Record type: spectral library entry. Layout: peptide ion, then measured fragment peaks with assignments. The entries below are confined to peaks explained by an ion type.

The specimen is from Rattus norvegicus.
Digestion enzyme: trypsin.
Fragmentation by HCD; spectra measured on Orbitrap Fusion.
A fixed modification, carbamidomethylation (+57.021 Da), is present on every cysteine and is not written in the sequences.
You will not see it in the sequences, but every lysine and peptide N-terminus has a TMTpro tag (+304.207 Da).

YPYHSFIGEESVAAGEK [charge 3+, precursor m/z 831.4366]
(120.081 3%) (imm(F))
(171.113 3%) (int. IG)
(187.071 4%) (int. GE)
(207.088 4%) (int. HS-H2O)
(207.113 4%) (int. SF-CO)
(225.098 6%) (int. HS)
(235.107 3%) (int. SF)
(300.155 3%) (int. IGE)
(305.214 13%) (cleaved tag)
(316.114 2%) (int. GEE)
(328.114 3%) (int. EES-H2O)
(346.125 2%) (int. EES)
(354.156 2%) (int. HSF-H2O)
(372.167 2%) (int. HSF)
(398.182 3%) (int. PYH)
(403.146 2%) (int. GEES)
(433.230 52%) (b4²⁺)
(440.283 9%) (a1)
(451.320 36%) (y1)
(467.741 91%) (b5-H2O²⁺)
(468.278 50%) (b1)
(476.746 100%) (b5²⁺)
(485.214 2%) (int. PYHS)
(541.275 64%) (b6-H2O²⁺)
(550.280 33%) (b6²⁺)
(565.330 5%) (b2)
(580.362 10%) (y2)
(597.817 4%) (b7-H2O²⁺)
(598.318 4%) (b7-H2O²⁺ 13C)
(606.822 24%) (b7²⁺)
(626.327 2%) (b8-H2O²⁺)
(632.282 2%) (int. PYHSF)
(635.333 17%) (b8²⁺)
(637.384 53%) (y3)
(690.849 3%) (b9-H2O²⁺)
(699.854 22%) (b9²⁺)
(700.399 13%) (a3)
(708.421 43%) (y4)
(728.394 67%) (b3)
(764.375 17%) (b10²⁺)
(779.458 48%) (y5)
(798.886 29%) (b11-H2O²⁺)
(807.891 15%) (b11²⁺)
(837.458 7%) (a4)
(848.420 7%) (b12-H2O²⁺)
(857.425 3%) (b12²⁺)
(865.453 11%) (b4)
(878.526 9%) (y6)
(934.474 2%) (b5-H2O)
(952.484 6%) (b5)
(965.558 9%) (y7)
(1071.558 3%) (a6)
(1094.602 4%) (y8)
(1099.553 5%) (b6)
(1212.641 3%) (b7)
(1280.665 8%) (y10)
Confidence: 99%

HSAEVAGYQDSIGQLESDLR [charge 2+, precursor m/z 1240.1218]
(136.076 2%) (imm(Y))
(157.108 2%) (y1-H2O)
(158.092 5%) (y1-NH3)
(175.119 18%) (y1)
(186.087 2%) (int. GQ)
(271.176 5%) (y2-NH3)
(288.203 100%) (y2)
(299.171 2%) (int. IGQ)
(305.214 18%) (cleaved tag)
(403.229 3%) (y3)
(414.278 34%) (a1)
(442.273 48%) (b1)
(490.262 10%) (y4)
(501.310 5%) (a2)
(511.294 3%) (b2-H2O)
(529.305 20%) (b2)
(572.347 7%) (a3)
(582.332 6%) (b3-H2O)
(600.342 13%) (b3)
(619.305 3%) (y5)
(672.830 2%) (b10-H2O²⁺)
(681.833 3%) (b10²⁺)
(701.389 4%) (a4)
(716.344 6%) (b11-H2O²⁺)
(725.347 4%) (b11²⁺)
(729.384 42%) (b4)
(732.389 4%) (y6)
(800.458 7%) (a5)
(828.453 27%) (b5)
(860.446 3%) (y7)
(899.490 18%) (b6)
(900.440 4%) (y8-NH3)
(917.468 12%) (y8)
(956.511 9%) (b7)
(1030.552 3%) (y9)
(1099.571 2%) (y10-H2O)
(1117.584 48%) (y10)
(1119.575 6%) (b8)
(1231.115 8%) (p-H2O²⁺)
(1247.634 5%) (b9)
(1360.668 3%) (y12)
(1362.660 8%) (b10)
(1431.681 3%) (b11-H2O)
(1449.696 3%) (b11)
(1523.730 2%) (y13)
(1524.734 3%) (y13 13C)
(1580.754 7%) (y14)
(1651.791 12%) (y15)
(1750.860 6%) (y16)
(1879.899 3%) (y17)
(1950.940 3%) (y18)
Confidence: 99%

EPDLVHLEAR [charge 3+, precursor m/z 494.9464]
(158.092 7%) (y1-NH3)
(175.119 24%) (y1)
(229.129 6%) (y2-NH3)
(246.156 23%) (y2)
(305.214 10%) (cleaved tag)
(313.174 19%) (y5²⁺)
(326.171 4%) (int. PDL)
(350.219 3%) (int. LVH)
(362.182 5%) (int. HLE-H2O)
(375.198 10%) (y3)
(380.192 3%) (int. HLE)
(406.262 14%) (a1)
(434.257 100%) (b1)
(488.282 22%) (y4)
(608.315 2%) (y5-NH3)
(625.341 27%) (y5)
(646.336 41%) (b3)
(724.409 5%) (y6)
(759.420 12%) (b4)
(830.491 3%) (a5)
(858.489 5%) (b5)
(1049.572 6%) (y9)
Confidence: 99%

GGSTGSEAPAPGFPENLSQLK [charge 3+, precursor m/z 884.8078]
(120.081 24%) (imm(F))
(302.150 8%) (int. PGF)
(305.214 27%) (cleaved tag)
(323.171 14%) (int. PAPG)
(341.145 33%) (int. PEN)
(419.257 8%) (b2)
(451.320 100%) (y1)
(454.229 14%) (int. PENL)
(506.289 11%) (b3)
(564.403 42%) (y2)
(607.336 14%) (b4)
(616.861 13%) (y8²⁺)
(664.358 15%) (b5)
(692.462 16%) (y3)
(723.396 8%) (a6)
(733.379 14%) (b6-H2O)
(751.390 12%) (b6)
(767.430 11%) (y11²⁺)
(767.934 19%) (y11²⁺ 13C)
(779.494 52%) (y4)
(852.440 9%) (a7)
(880.432 51%) (b7)
(892.579 9%) (y5)
(923.476 8%) (a8)
(933.458 9%) (b8-H2O)
(951.469 66%) (b8)
(1048.524 10%) (b9)
(1119.560 27%) (b10)
(1232.716 23%) (y8)
(1420.704 8%) (b13)
Confidence: 99%

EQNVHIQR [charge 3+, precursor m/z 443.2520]
(157.108 5%) (y1-H2O)
(158.092 16%) (y1-NH3)
(175.119 87%) (y1)
(209.140 3%) (int. VH-CO)
(223.155 37%) (int. HI-CO)
(237.135 10%) (int. VH)
(242.150 14%) (int. IQ)
(243.109 6%) (int. QN)
(251.150 32%) (int. HI)
(277.164 38%) (y4²⁺)
(285.167 5%) (y2-H2O)
(286.151 27%) (y2-NH3)
(303.177 46%) (y2)
(305.214 31%) (cleaved tag)
(350.218 5%) (int. VHI)
(351.177 8%) (int. NVH)
(379.209 5%) (int. HIQ)
(399.235 8%) (y3-NH3)
(406.262 19%) (a1)
(416.261 100%) (y3)
(434.257 92%) (b1)
(439.235 3%) (y7-NH3²⁺)
(479.235 3%) (int. QNVH)
(534.320 11%) (a2)
(536.294 17%) (y4-NH3)
(553.320 90%) (y4)
(562.315 68%) (b2)
(648.363 17%) (a3)
(652.389 20%) (y5)
(659.332 7%) (b3-NH3)
(676.358 63%) (b3)
(747.432 10%) (a4)
(766.431 16%) (y6)
(775.427 10%) (b4)
(877.464 6%) (y7-NH3)
(894.490 14%) (y7)
Confidence: 99%